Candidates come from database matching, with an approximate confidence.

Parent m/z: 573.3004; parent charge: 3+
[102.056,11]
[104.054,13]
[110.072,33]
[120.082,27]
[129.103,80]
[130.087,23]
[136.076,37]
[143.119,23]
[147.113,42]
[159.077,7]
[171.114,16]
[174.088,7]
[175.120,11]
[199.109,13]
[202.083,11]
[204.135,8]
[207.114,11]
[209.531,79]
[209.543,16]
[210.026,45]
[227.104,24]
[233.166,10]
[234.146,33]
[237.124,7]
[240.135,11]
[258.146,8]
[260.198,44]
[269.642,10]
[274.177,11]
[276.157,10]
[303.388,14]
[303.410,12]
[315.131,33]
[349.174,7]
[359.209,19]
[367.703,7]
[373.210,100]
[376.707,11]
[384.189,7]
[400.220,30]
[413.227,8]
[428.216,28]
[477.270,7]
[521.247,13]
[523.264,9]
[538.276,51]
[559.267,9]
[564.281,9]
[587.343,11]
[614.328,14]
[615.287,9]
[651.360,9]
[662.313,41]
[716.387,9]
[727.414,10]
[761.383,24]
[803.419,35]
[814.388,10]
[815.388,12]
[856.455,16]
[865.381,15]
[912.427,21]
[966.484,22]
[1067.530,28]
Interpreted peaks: y1 +K at 147.11, y2 +E at 276.16, y3 +P at 373.21, y5 +TL at 587.34, y6 +E at 716.39, y7 +S at 803.42, y8 +Y at 966.48, y9 +T at 1067.53, b5 at 538.28, b5++ at 269.64, b6 +L at 651.36, b7++ +T at 376.71, y1-H2O at 129.10, y1-NH3 at 130.09, y2-H2O at 258.15, b2-NH3 at 199.11, b4-NH3 at 384.19, b5-NH3 at 521.25, b7-H2O++ at 367.70, imm(E) at 102.06, imm(H) at 110.07, imm(Y) at 136.08
Peptide: KSNAHLTYSETLPEK, probability 0.99
PTMs: none
Chemical formula: C75H120N20O26
Calculated monoisotopic mass: 1716.8683 Da
Error: +6.5 ppm
Cleavages seen: 9 of 14
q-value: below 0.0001
Species: Drosophila melanogaster
Residues the ladder does not order: K1-H5, T11-L12

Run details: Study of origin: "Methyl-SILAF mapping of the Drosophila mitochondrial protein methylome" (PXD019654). Organism: Drosophila melanogaster. The sample was digested using trypsin. Fragmented using HCD.